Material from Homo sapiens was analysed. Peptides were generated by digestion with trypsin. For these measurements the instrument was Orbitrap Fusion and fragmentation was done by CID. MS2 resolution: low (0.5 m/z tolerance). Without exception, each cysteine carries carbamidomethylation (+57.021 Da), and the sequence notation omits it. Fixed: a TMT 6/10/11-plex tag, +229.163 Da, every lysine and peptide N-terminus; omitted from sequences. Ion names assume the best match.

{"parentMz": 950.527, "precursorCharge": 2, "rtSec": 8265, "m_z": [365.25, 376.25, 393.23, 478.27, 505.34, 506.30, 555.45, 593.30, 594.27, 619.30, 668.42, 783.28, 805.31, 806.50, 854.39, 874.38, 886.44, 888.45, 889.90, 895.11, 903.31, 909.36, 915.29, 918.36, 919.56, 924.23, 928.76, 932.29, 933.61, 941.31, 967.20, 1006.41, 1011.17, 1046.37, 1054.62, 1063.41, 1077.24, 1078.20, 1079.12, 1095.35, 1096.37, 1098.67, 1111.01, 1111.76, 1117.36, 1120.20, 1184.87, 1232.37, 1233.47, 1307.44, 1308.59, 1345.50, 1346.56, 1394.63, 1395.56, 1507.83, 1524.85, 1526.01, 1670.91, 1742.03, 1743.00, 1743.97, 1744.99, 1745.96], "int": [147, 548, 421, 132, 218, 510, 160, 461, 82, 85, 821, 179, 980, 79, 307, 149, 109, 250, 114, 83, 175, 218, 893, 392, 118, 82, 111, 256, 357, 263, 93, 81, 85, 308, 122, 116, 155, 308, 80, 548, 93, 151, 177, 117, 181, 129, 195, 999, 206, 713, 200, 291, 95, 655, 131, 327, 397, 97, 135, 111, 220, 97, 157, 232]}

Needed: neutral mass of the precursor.
1899.039 Da, which is the difference m/z − 1.00728 multiplied by 2.

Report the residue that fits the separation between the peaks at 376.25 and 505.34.
Between the peaks lies a gap of 129.09, matching glutamate (E), for which the residue mass is 129.04.

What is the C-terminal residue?
Lysine, K.

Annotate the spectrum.
y1 at 376.25, y2 at 505.34, y3 at 668.42, y5 at 854.39, y7 at 1054.62, b6 at 933.61, b7 at 1046.37, b11 at 1524.85, prec-H2O++ at 941.31, b11 isotope at 1526.01

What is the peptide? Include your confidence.
FNELISLGEYEK
Conf.: probable, 95%

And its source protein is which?
Clathrin heavy chain linker domain-containing protein 1 (CLHC1, Q8NHS4), residues 301 to 312.

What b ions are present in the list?
b6, b7 and b11.

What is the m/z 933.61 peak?
m/z 933.61: b6, the first 6 residues (FNELIS), charge 1+.

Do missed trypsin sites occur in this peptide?
Zero.